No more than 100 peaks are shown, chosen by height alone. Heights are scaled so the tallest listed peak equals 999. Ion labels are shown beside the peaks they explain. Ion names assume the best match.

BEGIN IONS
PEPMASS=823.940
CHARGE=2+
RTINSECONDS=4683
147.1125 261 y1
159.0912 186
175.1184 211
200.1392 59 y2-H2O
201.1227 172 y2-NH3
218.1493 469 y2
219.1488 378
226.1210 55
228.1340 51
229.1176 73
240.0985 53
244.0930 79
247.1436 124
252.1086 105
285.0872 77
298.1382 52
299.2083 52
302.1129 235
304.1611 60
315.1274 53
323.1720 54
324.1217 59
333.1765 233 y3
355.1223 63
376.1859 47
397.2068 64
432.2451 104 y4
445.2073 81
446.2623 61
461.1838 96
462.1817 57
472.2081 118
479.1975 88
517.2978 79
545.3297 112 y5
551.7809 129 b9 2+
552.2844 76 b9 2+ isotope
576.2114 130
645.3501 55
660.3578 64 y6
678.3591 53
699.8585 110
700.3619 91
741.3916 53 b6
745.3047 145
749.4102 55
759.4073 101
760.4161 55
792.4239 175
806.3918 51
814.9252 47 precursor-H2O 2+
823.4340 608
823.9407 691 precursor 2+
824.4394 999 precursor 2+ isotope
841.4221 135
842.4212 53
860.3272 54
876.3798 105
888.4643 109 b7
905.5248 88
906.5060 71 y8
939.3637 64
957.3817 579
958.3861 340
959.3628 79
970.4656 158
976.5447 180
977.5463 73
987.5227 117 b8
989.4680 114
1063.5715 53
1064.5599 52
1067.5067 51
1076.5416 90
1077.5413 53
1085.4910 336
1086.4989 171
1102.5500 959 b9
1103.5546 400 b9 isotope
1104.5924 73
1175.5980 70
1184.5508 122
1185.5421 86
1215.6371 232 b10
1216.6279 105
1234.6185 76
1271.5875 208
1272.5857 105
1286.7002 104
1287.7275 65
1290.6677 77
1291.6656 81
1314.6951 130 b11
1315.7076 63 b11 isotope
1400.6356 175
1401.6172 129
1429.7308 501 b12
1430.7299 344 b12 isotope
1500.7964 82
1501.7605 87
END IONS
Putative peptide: LIDRENFVDIVDAK (confidence 99%)
Mods: none | Theoretical neutral mass: 1645.8675 Da | Explained intensity: 42% | Source protein: Cytochrome c oxidase assembly factor 1 homolog (COA1, Q9GZY4) | Protein's organism: Homo sapiens | Neutral mass: 1645.865 Da | Order not fixed by the main ion series: L1-N6
Probable co-eluting peptide: FVESVDEYQFVER, charge 2, m/z 823.89; its peaks: y1 175.1184, b2 247.1436, y2 304.1611, b3 376.1859, y5 678.3591, y6 841.4221, y7 970.4656, y8 1085.4910, y9 1184.5508, y10 1271.5875, y11 1400.6356

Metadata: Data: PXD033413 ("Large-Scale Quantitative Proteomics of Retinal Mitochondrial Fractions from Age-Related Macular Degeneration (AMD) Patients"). The specimen is from Homo sapiens. Experimental condition: material: retinal pigment epithelium, organelle-enriched fraction; clinical group: early AMD (Minnesota Grading System stage 2). The peptides come from proteins digested with trypsin. Instrument | Orbitrap Fusion Lumos.